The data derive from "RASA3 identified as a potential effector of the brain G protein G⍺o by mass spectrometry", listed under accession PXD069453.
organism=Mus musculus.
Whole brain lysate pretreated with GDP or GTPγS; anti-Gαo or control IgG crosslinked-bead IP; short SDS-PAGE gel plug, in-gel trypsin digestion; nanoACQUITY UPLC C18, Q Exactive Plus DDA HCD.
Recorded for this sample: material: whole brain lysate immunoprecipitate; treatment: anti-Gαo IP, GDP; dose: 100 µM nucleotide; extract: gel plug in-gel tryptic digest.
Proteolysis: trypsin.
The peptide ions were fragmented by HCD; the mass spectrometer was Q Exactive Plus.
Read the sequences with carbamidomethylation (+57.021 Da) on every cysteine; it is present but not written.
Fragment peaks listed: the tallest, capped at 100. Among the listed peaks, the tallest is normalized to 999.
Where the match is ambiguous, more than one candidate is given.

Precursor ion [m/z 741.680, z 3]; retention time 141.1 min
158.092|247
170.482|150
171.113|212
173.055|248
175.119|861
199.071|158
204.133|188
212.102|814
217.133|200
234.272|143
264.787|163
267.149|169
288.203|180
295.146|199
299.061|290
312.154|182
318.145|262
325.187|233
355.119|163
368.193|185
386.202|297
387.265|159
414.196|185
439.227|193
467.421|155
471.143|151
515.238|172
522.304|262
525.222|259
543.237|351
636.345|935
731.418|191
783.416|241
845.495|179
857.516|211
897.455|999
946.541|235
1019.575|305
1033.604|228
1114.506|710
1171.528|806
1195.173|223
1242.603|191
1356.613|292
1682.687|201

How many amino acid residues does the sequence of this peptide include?
The peptide is 21 residues long.

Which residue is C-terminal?
Arginine, R.

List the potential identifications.
N[Deamidated]GAGLEPNINAGGCNFNSFLR, 95%

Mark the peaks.
ion	m/z
y1	175.119
y2	288.203
y4	522.304
y5	636.345
y6	783.416
y7	897.455
y9	1114.506
y10	1171.528
y12	1356.613
b2	173.055
b5	414.196
b6	543.237
y1-17	158.092
a5	386.202
internal GL	171.113
internal PN	212.102
internal PNI	325.187
internal PNIN	439.227

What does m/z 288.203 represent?
m/z 288.203 corresponds to y2, i.e. the last 2 residues (LR), charge 1+.

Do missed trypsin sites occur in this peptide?
Count: 0.

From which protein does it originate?
Phospholipid phosphatase-related protein type 4 (Plppr4, Q7TME0), residues 154 to 174.

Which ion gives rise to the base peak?
m/z 897.455 is identified as y7, representing the last 7 residues (NFNSFLR), charge 1+.